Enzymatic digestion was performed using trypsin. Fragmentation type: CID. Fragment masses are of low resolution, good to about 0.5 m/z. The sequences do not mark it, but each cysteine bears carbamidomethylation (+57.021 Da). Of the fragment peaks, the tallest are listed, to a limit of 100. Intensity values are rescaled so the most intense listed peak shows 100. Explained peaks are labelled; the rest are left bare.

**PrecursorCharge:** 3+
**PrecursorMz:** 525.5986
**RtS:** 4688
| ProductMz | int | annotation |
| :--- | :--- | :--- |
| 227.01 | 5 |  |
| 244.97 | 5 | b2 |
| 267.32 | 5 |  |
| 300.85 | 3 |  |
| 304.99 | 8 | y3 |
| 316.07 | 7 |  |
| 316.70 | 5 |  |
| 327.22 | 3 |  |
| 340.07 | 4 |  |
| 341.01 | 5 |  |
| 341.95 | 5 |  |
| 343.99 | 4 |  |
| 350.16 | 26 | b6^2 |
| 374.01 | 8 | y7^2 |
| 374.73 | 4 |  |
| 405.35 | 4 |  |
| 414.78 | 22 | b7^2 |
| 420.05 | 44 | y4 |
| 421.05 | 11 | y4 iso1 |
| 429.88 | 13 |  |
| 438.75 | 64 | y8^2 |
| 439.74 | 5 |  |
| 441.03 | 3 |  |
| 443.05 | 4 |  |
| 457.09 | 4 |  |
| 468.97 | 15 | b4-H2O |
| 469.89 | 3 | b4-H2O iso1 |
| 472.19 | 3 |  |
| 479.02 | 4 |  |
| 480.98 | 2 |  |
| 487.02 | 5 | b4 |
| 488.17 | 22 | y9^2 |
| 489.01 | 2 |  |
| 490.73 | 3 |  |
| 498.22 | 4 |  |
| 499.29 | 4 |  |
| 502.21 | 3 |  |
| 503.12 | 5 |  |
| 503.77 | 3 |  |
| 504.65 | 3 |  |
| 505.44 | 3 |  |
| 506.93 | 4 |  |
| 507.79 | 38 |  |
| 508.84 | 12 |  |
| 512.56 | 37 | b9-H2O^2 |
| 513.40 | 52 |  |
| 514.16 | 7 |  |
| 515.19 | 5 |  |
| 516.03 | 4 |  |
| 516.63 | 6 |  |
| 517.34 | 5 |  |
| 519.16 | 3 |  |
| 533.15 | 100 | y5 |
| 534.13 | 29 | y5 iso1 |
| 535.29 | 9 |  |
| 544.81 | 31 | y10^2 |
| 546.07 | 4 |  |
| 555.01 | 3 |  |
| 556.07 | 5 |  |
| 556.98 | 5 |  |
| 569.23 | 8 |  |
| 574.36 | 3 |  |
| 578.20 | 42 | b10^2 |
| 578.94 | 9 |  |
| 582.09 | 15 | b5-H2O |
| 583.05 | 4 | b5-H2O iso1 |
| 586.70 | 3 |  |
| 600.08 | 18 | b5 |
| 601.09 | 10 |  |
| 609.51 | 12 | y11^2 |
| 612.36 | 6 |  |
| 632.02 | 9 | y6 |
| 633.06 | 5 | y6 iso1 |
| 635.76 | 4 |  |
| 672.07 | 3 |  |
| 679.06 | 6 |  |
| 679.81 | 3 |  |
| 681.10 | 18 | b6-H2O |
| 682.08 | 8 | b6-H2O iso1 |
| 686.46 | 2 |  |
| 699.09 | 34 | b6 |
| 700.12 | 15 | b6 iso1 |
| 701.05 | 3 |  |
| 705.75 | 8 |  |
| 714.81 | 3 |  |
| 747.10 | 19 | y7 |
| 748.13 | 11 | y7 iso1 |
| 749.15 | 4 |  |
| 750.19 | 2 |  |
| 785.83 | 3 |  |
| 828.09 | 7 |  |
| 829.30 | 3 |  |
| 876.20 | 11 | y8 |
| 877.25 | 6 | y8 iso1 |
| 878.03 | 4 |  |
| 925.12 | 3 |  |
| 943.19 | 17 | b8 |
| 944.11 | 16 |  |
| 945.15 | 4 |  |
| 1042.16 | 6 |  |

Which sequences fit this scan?
1) EDLELVEDVLDSAK (99%)